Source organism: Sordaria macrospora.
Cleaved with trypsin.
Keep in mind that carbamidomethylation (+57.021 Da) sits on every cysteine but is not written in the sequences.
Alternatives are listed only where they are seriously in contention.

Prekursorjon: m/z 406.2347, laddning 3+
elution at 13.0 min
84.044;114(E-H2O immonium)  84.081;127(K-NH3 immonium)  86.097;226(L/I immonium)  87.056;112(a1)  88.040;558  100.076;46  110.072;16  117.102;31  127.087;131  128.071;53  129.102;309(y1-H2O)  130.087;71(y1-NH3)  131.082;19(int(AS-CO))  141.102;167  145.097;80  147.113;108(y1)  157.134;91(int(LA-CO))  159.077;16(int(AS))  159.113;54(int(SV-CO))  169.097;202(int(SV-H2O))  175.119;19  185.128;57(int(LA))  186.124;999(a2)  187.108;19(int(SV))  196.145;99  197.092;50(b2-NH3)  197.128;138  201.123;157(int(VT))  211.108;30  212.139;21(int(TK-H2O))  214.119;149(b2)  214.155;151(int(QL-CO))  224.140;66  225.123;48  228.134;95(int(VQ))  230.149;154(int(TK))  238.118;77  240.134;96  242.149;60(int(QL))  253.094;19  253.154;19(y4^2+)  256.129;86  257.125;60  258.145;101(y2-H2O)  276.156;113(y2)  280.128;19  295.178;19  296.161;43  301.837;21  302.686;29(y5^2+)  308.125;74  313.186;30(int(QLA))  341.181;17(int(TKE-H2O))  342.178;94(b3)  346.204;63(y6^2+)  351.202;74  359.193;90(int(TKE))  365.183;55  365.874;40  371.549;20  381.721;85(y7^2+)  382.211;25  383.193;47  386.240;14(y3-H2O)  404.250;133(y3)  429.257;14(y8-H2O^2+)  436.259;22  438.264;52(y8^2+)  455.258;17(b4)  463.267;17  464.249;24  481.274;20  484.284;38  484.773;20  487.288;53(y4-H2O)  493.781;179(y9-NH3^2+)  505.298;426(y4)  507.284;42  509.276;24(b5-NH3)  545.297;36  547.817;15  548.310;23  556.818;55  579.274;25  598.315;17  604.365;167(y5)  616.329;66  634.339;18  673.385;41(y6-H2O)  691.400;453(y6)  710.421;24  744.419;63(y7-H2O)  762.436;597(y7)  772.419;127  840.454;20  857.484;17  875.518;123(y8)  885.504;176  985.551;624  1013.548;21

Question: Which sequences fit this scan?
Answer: NVQLASVTKEK, probability 0.99

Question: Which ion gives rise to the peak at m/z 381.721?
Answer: The peak at m/z 381.721 is assigned to y7^2+, which represents the last 7 residues (ASVTKEK), charge 2+.